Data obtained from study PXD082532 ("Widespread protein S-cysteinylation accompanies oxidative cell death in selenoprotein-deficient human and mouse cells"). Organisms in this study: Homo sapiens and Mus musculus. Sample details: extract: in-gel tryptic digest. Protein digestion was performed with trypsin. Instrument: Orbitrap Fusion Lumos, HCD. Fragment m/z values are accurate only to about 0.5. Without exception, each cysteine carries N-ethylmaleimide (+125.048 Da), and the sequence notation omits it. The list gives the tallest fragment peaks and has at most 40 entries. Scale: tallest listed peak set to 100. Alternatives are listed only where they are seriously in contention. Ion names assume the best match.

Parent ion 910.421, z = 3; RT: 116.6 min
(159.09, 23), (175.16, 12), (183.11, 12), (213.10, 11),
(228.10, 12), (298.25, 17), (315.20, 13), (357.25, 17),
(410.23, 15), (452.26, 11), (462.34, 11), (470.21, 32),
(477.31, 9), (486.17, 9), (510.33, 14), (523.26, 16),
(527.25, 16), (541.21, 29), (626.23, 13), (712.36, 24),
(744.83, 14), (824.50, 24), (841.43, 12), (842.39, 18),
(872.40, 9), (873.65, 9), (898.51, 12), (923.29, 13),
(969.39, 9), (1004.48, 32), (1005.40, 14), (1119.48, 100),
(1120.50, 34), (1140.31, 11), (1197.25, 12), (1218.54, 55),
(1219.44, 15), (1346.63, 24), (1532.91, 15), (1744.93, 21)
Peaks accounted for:
175.16 y1
462.34 y3
712.36 y5
841.43 y6
1004.48 y7
1119.48 y8
1218.54 y9
1346.63 y10
824.50 y12^2
1744.93 y13
228.10 b2
357.25 b3
470.21 b4
541.21 b5
898.51 b8
452.26 b4-H2O
523.26 b5-H2O
159.09 immonium W
1005.40 y7 isotope
1120.50 y8 isotope
1219.44 y9 isotope
Candidate peptides: {"(+42.01)-GQELAFPLSPDWQVDYESYTWR": 0.80}